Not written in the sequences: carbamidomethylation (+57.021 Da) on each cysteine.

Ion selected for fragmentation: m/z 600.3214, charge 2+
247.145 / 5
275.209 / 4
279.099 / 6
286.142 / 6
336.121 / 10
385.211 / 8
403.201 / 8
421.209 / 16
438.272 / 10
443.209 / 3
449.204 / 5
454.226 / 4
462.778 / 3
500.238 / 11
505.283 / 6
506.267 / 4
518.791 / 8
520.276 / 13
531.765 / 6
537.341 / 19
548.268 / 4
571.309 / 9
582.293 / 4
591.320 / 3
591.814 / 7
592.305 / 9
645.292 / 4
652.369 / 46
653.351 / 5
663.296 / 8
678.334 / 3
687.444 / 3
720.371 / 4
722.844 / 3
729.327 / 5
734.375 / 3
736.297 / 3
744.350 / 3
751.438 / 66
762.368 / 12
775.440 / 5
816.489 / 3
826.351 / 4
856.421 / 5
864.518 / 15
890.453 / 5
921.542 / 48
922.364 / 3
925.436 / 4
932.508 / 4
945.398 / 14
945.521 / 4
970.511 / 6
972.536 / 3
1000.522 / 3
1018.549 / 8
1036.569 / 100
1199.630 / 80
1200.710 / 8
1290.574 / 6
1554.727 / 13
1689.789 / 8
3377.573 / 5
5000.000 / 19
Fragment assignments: 275.209 (y_2 +KK); 537.341 (y_4 +YV); 652.369 (y_5 +D); 751.438 (y_6 +V); 864.518 (y_7 +I); 336.121 (b_3 +M[Oxidation]ST); 449.204 (b_4 +I); 548.268 (b_5 +V); 663.296 (b_6 +D); 826.351 (b_7 +Y); 925.436 (b_8 +V); 645.292 (b_6-18); 762.368 (b_7-64); 421.209 (a_4); 520.276 (a_5); 591.320 (precursor-18^2+); 591.814 (precursor-17^2+); 1199.630 (precursor)
Rank 1: M[Oxidation]STIVDYVKK [very strong]
Molecular formula: C53H90N12O17S; Cleavages seen: 6 of 9; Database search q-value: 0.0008; Observed mass: 1198.628 Da

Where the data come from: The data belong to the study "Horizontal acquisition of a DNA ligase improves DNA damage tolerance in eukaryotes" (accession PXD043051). Source species: Adineta vaga. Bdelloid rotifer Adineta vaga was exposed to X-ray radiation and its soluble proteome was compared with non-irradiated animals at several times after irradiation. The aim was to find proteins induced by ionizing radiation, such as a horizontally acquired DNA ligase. Recorded for this sample: material: whole animal soluble protein extract. Digestion of the proteins employed trypsin. Data acquired on timsTOF Pro.